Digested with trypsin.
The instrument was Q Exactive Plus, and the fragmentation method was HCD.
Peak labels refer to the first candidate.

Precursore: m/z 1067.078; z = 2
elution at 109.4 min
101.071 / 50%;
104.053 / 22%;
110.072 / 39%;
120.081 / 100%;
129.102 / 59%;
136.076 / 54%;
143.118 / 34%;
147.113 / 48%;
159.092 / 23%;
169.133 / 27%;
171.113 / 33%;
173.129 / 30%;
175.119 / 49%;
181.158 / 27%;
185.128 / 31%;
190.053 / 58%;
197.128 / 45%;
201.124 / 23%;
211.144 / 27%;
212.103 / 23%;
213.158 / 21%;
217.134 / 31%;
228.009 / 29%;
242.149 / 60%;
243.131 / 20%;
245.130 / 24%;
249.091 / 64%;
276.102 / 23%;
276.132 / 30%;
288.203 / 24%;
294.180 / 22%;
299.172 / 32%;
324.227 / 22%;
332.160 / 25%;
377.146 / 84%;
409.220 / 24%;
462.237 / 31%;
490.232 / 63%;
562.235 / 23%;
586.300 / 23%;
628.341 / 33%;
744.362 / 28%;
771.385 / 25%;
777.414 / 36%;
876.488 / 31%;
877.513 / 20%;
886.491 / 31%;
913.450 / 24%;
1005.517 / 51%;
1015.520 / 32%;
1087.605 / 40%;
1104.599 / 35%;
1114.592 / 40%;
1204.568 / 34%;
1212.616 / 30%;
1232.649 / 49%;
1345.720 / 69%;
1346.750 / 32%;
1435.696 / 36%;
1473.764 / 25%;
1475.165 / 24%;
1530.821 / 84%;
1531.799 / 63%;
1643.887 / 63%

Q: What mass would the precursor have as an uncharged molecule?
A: 2132.141 Da; that is (m/z − 1.00728) times 2.

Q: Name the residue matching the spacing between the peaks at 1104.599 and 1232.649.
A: The difference is 128.050, which corresponds to glutamine (Q), residue mass 128.059.

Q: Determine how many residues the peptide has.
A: 18 residues in total.

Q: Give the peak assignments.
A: 120.08 -> imm F | 377.15 -> b3 | 1530.82 -> y13 | 1345.72 -> y11 | 249.09 -> b2 | 1643.89 -> y14 | 490.23 -> b4 | 1005.52 -> y8 | 101.07 -> imm Q | 1232.65 -> y10 | 175.12 -> y1 | 777.41 -> y6 | 1104.60 -> y9 | 299.17 -> internal LGQ | 876.49 -> y7 | 462.24 -> a4 | 771.39 -> b7-NH3 | 288.20 -> y2 | 586.30 -> b5-NH3 | 104.05 -> imm M

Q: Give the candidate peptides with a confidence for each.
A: TM[Oxidation]QLLGQLQVEVENFVLR, probability 99%

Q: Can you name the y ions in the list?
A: y1, y2, y6, y7, y8, y9, y10, y11, y13 and y14.

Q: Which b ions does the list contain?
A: b2, b3 and b4.